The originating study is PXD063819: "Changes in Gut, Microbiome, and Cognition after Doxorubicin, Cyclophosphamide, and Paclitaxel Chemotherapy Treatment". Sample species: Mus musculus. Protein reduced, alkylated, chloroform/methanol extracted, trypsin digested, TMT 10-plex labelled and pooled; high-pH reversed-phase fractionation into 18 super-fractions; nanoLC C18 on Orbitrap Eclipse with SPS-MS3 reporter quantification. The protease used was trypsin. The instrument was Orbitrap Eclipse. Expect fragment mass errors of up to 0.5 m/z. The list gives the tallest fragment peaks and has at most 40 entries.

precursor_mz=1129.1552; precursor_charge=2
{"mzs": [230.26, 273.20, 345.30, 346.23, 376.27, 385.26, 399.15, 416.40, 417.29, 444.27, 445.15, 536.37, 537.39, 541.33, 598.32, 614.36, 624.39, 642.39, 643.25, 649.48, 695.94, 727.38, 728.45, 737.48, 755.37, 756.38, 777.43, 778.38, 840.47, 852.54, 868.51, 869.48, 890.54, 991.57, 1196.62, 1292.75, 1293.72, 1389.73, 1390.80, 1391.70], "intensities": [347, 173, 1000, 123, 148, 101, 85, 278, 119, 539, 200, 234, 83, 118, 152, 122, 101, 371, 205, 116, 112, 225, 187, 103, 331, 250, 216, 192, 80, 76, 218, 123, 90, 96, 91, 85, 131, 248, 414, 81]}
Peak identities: 376.27 (y1 +K(tmt)), 536.37 (y2 +C(cam)), 649.48 (y3 +I), 777.43 (y5 +GA), 890.54 (y6 +I), 991.57 (y7 +T), 598.32 (y9^2 +GF), 1292.75 (y10 +P), 1389.73 (y11 +P), 345.30 (b1 +(tmt)-D), 444.27 (b2 +V), 541.33 (b3 +P), 642.39 (b4 +T), 755.37 (b5 +I), 868.51 (b6 +L), 624.39 (b4-H2O), 737.48 (b5-H2O), 852.54 (b15-H2O^2), 416.40 (a2), 614.36 (a4), 727.38 (a5), 840.47 (a6), 445.15 (b2 M+1), 537.39 (y2 M+1), 643.25 (b4 M+1), 869.48 (b6 M+1)
Proposed peptide: (tmt)-DVPTILPPGFTIGAIC(cam)K(tmt)
Confidence in the match: very high, 99%
Also possible: none close
Chemical formula: C99[13C]8H175N21[15N]2O27S | Backbone bonds with an ion: 14 of 16 | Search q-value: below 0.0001 | Organism: Mus musculus | Observed mass: 2256.296 Da